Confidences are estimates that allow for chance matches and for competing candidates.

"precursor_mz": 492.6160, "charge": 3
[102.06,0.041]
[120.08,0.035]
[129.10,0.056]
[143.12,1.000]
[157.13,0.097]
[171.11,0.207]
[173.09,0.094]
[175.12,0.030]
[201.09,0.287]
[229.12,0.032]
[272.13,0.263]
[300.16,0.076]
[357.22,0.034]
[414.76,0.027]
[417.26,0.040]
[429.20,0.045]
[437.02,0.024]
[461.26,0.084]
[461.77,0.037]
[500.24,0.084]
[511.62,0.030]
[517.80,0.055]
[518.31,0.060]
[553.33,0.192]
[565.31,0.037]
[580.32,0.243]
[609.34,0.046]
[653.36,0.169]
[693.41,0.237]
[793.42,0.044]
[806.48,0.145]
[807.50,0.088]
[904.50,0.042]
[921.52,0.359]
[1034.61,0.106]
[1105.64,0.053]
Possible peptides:
  GIAEAIDLLYNRK: very high, 99%
Modifications: none
Chemical formula: C66H110N18O20
Monoisotopic mass: 1474.8144 Da
Mass error: +8.0 ppm
Explained intensity: 87%
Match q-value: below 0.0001
Source protein: Glycosyl transferase, family 1 (DEACI_0195, A0A8S0W677)
Location: 304-316
Precursor neutral mass: 1474.826 Da
Order not shown by the fragments: G1-I2, A3-E4, N11-K13
Ion assignments: 417.26 = y3 | 580.32 = y4 | 693.41 = y5 | 806.48 = y6 | 921.52 = y7 | 461.26 = y7^2+ | 1034.61 = y8 | 517.80 = y8^2+ | 1105.64 = y9 | 553.33 = y9^2+ | 653.36 = y11^2+ | 171.11 = b2 | 129.10 = y1-H2O | 904.50 = y7-NH3 | 609.34 = y10-NH3^2+ | 143.12 = a2 | 173.09 = internal AE-CO | 201.09 = internal AE | 229.12 = internal ID | 272.13 = internal AEA | 300.16 = internal AID | 429.20 = internal EAID | 102.06 = imm(E) | 518.31 = y8^2+ iso1

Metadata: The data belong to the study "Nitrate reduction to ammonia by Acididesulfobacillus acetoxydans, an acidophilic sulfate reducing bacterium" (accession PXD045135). The sample originates from Acididesulfobacillus acetoxydans. Cells sonicated, proteins reduced, alkylated, captured by protein aggregation capture, trypsin digested, C8 cleanup; nanoLC EASY-nLC1000 C18 50 min gradient, Orbitrap Exploris 480 DDA, MaxQuant LFQ. Sample details: strain: DSM 29876; material: cells; medium: anoxic basal medium with glycerol and yeast extract; time: mid-exponential phase; treatment: nitrate as electron acceptor (20 mM nitrate). The proteins had been digested by trypsin. Instrument: Orbitrap Exploris 480; fragmentation: HCD.